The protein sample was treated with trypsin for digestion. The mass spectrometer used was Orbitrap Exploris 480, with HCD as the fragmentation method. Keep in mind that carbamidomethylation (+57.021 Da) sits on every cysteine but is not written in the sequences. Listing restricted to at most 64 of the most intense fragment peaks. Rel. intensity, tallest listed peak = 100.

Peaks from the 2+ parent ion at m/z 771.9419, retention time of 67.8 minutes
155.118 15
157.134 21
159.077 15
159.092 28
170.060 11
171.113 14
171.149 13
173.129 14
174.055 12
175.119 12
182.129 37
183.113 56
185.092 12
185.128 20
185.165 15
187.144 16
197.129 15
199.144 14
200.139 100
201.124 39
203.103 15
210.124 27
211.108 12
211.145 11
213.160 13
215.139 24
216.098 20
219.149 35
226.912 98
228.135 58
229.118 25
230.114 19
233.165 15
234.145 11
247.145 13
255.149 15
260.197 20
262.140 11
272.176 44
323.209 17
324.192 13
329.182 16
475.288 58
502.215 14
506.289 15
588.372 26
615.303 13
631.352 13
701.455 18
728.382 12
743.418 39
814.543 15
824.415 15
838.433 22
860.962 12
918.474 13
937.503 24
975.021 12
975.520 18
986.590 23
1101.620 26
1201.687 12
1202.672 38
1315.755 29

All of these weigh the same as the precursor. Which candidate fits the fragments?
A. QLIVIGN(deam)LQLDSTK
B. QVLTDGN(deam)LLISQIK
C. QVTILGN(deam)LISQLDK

QVLTDGN(deam)LLISQIK (B). Totals of matched b and y ions: 0 for A, 10 for B and 5 for C.

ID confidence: 95%
Ions assigned: 200.139 a2, 210.124 b2-H2O, 211.108 b2-NH3, 228.135 b2, 260.197 y2, 323.209 b3-H2O, 324.192 b3-NH3, 329.182 internal ISQ, 475.288 y4, 588.372 y5, 701.455 y6, 814.543 y7, 824.415 b8-H2O, 937.503 b9-H2O, 986.590 y9, 1101.620 y10, 1202.672 y11, 1315.755 y12